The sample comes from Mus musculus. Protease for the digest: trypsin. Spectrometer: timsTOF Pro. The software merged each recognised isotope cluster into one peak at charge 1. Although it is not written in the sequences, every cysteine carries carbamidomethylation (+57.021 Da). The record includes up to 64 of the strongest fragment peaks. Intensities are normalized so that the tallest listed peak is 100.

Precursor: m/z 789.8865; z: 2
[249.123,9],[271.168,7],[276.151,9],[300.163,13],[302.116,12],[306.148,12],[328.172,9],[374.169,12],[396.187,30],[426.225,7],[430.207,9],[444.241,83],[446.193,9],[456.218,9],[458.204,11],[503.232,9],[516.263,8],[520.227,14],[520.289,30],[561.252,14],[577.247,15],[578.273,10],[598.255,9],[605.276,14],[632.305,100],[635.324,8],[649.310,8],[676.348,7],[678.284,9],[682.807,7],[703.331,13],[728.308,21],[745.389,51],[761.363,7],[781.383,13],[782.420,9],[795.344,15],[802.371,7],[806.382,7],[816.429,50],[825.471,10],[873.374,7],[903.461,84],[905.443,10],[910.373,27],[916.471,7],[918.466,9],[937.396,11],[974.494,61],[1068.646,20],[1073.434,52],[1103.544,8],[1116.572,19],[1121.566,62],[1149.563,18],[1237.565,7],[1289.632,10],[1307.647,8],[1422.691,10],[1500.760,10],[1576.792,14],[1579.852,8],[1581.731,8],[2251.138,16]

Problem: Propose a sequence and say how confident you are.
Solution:
* GVDWFASAIGMPAEK 0.99

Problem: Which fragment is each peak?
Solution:
- 276.151: y2
- 302.116: internal DW
- 306.148: internal FAS
- 430.207: a4
- 444.241: y4
- 458.204: b4
- 605.276: b5
- 632.305: y6
- 703.331: y13-17^2
- 745.389: y7
- 761.363: y14^2
- 781.383: parent-17^2
- 816.429: y8
- 903.461: y9
- 974.494: y10
- 1103.544: y11-18
- 1121.566: y11
- 1289.632: y12-18
- 1307.647: y12
- 1422.691: y13

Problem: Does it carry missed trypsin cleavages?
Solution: No site was missed.